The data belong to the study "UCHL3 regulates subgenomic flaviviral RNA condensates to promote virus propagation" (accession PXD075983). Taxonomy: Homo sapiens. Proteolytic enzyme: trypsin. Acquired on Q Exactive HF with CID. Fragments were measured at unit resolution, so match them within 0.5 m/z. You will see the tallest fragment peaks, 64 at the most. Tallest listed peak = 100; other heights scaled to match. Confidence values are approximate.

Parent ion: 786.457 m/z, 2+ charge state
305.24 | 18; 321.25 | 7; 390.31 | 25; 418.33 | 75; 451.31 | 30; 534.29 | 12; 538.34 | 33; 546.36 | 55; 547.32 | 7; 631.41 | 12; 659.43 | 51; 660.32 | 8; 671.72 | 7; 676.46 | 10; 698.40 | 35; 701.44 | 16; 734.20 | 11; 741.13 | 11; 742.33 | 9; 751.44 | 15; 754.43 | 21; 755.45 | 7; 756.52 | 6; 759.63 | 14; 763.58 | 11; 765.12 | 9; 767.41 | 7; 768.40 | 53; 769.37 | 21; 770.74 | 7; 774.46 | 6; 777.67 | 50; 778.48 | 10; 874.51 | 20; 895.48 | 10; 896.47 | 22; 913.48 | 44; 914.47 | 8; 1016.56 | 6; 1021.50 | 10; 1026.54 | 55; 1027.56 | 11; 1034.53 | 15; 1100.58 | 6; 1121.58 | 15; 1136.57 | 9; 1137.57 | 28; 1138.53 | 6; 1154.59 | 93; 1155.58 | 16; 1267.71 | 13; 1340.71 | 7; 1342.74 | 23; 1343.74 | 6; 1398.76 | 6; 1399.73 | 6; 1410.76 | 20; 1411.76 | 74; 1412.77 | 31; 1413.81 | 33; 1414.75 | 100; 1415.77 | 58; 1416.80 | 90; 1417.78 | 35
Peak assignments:
y1 +K[TMTpro]: 451.31
y2 +S: 538.34
y3 +C[Carbamidomethyl]: 698.40
y5 +QS: 913.48
y6 +L: 1026.54
y7 +Q: 1154.59
b1 +[TMTpro]-I: 418.33
b2 +Q: 546.36
b3 +L: 659.43
b5 +QS: 874.51
b6 +C[Carbamidomethyl]: 1034.53
b7 +S: 1121.58
y4-H2O: 767.41
y4-NH3: 768.40
y5-H2O: 895.48
y5-NH3: 896.47
y7-H2O: 1136.57
y7-NH3: 1137.57
b6-H2O: 1016.56
a1: 390.31
a3: 631.41
p-H2O^2: 777.67
b2 isotope: 547.32
b3 isotope: 660.32
y4-NH3 isotope: 769.37
y5 isotope: 914.47
y6 isotope: 1027.56
y7-NH3 isotope: 1138.53
y7 isotope: 1155.58
Proposed peptides:
  [TMTpro]-IQLQSC[Carbamidomethyl]SK[TMTpro]	very strong, 99%
Formula: C55[13C]14H120N14[15N]4O20S
Calculated mass: 1570.8998 Da
Share of listed intensity explained: 53%
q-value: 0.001
Source protein: DNA-binding protein SATB2 (SATB2, Q9UPW6)
Residues: 154-161
Organism: Homo sapiens
Residues the ladder does not order: Q4-S5